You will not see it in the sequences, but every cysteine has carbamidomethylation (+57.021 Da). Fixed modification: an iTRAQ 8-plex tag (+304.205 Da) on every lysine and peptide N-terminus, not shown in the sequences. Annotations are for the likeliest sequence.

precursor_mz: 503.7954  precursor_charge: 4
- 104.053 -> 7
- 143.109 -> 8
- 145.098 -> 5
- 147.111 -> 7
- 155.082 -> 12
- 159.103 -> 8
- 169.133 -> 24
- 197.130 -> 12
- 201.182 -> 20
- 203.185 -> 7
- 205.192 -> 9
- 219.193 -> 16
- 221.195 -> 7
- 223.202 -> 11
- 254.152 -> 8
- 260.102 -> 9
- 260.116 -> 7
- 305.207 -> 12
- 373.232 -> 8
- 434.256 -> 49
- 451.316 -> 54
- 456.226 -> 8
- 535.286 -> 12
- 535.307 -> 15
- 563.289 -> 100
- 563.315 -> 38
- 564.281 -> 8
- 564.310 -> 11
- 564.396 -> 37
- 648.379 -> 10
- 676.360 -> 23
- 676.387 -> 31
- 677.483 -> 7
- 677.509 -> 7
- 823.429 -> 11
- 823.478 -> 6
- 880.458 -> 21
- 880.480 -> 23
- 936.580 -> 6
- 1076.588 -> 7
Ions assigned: y1 at 451.316, y2 at 564.396, y3 at 677.483, y5 at 936.580, b1 at 434.256, b2 at 563.289, b3 at 676.387, b5 at 880.480, b7 at 1076.588, a2 at 535.307, a3 at 648.379, GP internal at 155.082, PVMQ internal at 456.226, imm(M) at 104.053
Proposed peptide: EEIFGPVMQILK - secure, 99%
Mods: only the fixed ones
Formula: C79[13C]14H154N20[15N]2O24S
Precursor mass error: -5.6 ppm
Backbone bonds with an ion: 8 of 11
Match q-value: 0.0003
Protein: Aldehyde dehydrogenase domain-containing protein (ALDH2, A0ABI8ADG5)
Protein's organism: Felis catus
Neutral mass: 2011.152 Da
Stretches of unproven order: F4-G5, P6-V7, M8-Q9

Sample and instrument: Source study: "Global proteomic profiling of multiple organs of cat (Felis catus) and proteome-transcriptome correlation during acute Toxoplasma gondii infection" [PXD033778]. This one is from Felis catus. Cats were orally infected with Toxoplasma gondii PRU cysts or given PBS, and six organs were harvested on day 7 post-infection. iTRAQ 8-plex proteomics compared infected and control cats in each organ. Sample details: time: 7 days post-infection. The sample was digested using trypsin. Source instrument: TripleTOF 5600.